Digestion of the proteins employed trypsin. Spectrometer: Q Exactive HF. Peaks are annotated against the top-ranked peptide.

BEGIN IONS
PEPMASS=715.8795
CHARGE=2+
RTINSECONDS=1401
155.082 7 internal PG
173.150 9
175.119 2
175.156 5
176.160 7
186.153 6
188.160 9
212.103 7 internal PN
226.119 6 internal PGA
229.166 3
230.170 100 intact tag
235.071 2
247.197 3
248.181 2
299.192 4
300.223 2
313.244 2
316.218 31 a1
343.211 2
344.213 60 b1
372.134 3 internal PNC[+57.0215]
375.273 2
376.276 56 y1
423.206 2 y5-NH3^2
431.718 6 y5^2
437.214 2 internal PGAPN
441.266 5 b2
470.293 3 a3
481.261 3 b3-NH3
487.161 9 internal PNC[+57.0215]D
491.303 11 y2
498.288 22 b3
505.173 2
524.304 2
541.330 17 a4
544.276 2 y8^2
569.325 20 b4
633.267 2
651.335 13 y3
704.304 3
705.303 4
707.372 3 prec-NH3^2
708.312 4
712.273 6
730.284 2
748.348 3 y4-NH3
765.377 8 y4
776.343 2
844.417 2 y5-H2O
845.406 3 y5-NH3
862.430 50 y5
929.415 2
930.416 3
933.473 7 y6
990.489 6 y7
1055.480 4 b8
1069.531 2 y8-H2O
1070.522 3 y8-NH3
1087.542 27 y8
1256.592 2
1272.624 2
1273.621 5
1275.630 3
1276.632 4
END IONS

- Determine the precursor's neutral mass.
  A neutral mass of 1429.744 Da follows from (m/z − 1.00728) × 2.

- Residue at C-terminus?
  Lysine, K.

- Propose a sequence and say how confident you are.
  [+229.1629]-NPGAPNC[+57.0215]DK[+229.1629], 99%

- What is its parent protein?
  Sarcalumenin (Srl, Q7TQ48), residues 450 to 458.

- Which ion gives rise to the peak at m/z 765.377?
  Identity of m/z 765.377: y4 - the last 4 residues (NCDK), charge 1+.

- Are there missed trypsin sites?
  None were missed.

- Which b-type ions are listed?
  b1, b2, b3, b4 and b8.